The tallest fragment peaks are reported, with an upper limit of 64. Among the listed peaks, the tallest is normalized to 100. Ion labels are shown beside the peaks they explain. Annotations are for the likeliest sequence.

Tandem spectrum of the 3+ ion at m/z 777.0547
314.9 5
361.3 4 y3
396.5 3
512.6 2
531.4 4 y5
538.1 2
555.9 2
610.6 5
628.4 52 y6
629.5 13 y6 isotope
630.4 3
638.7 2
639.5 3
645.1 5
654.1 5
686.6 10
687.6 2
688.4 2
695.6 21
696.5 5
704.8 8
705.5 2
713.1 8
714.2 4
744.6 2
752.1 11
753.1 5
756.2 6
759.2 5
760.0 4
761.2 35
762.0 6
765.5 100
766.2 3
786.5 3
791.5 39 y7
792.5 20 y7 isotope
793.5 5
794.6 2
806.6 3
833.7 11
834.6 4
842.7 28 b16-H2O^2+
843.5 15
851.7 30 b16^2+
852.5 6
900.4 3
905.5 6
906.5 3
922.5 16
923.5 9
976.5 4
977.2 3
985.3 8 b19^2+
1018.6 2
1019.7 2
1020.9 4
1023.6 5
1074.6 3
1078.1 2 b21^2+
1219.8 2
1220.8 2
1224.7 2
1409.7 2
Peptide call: KDLFANTVLSGGSTM(ox)YPGIADR
Assignment confidence: 0.90
Modified residues: oxidation on M15
Molecular formula: C101H161N27O34S
Theoretical neutral mass: 2328.1420 Da
Precursor neutral mass: 2328.142 Da
Stretches of unproven order: K1-M15, G18-I19, A20-D21

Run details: Digestion enzyme: trypsin. Fragments were measured at unit resolution, so match them within 0.5 m/z.